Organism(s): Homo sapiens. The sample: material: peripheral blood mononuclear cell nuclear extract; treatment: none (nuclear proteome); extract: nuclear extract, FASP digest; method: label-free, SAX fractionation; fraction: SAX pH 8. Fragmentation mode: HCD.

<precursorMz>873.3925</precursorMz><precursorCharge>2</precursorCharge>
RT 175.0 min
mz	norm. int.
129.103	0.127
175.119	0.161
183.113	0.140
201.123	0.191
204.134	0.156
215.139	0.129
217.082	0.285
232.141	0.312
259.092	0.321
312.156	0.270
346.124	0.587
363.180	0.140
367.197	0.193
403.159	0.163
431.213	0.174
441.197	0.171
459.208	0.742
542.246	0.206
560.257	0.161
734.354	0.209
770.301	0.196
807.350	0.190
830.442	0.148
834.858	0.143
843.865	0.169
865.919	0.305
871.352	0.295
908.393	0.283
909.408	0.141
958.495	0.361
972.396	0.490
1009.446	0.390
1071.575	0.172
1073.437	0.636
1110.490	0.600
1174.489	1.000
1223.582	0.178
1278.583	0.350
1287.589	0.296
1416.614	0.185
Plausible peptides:
1. ISEELTTTTEM[+15.9949]MMGR (tentative, 55%)
2. ISEELTTTTEMM[+15.9949]MGR (tentative, 40%)
Source protein: Beta-parvin (PARVB, Q9HBI1) | Protein positions: 222-236 | Protein's organism: Homo sapiens | Measured neutral mass: 1744.770 Da
Ion assignments (top candidate): y10 (1174.489) | b4 (459.208) | y9 (1073.437) | y10-CH4SO (1110.490) | int. SEE (346.124) | y8 (972.396) | y9-CH4SO (1009.446) | int. EE (259.092) | y2 (232.141) | y11 (1287.589) | y7 (871.352) | int. SE (217.082) | y8-CH4SO (908.393) | b3-H2O (312.156) | y6 (770.301) | b2 (201.123) | y7-CH4SO (807.350) | y12 (1416.614) | y11-CH4SO (1223.582) | a4 (431.213) | b4-H2O (441.197) | y1 (175.119) | y3 (363.180) | b2-H2O (183.113) | int. LT (215.139)